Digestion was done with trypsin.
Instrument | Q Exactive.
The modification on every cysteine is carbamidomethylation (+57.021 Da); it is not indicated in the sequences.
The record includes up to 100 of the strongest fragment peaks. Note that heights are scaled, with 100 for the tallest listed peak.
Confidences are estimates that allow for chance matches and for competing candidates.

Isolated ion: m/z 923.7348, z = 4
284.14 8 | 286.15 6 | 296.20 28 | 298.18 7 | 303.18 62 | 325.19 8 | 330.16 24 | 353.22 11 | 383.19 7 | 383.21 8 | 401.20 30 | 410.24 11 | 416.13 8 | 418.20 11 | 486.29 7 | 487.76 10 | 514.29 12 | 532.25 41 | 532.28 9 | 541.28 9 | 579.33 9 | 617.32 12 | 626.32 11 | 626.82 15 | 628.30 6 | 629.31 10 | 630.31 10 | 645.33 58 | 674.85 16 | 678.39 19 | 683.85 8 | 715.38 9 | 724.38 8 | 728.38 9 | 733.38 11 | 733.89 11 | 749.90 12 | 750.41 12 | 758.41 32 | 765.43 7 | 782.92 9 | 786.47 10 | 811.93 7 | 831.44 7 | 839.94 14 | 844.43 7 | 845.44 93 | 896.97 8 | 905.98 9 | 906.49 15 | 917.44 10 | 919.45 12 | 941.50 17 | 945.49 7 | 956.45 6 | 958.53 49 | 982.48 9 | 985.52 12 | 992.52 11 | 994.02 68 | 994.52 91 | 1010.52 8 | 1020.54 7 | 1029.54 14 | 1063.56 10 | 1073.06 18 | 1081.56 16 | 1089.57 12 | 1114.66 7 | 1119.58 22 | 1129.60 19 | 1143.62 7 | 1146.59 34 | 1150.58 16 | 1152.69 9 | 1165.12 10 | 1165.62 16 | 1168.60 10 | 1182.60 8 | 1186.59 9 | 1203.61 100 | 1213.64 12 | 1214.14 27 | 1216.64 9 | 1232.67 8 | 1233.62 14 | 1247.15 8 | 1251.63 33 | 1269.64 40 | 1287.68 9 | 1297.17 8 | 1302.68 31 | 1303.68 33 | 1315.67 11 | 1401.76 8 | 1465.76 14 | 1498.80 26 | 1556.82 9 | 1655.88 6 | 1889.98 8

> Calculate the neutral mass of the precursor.
Neutral mass = 4 × (m/z − 1.00728) = 3690.910 Da.

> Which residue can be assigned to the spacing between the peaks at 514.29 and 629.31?
A difference of 115.02 is observed; it matches aspartate (D), residue mass 115.03.

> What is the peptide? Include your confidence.
SLEAIDVANSVTYALSAPPHVQIGDILMRPVEQAS (prob. 0.99)

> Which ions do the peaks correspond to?
330.16: b3, 383.19: b4-H2O, 401.20: b4, 486.29: a5, 514.29: b5, 629.31: b6, 630.31: y6, 728.38: b7, 831.44: y23+++, 896.97: y16++, 917.44: y8, 945.49: y17++, 982.48: b10-H2O, 985.52: y18-NH3++, 994.02: y18++, 994.52: y18++ 13C, 1020.54: y19-H2O++, 1029.54: y19++, 1073.06: y20++, 1081.56: b11-H2O, 1129.60: y21++, 1143.62: y10, 1165.12: y22++, 1165.62: y22++ 13C, 1182.60: b12-H2O, 1297.17: y24++, 1315.67: y12, 1556.82: y14, 1655.88: y15, 1889.98: y17

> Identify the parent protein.
Dehydrogenase/reductase SDR family member 11 (LOC115595683, A0A671TDC0), residues 221 to 255.

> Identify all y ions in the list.
y6, y8, y10, y12, y14, y15, y16, y17, y18, y19, y20, y21, y22, y23 and y24.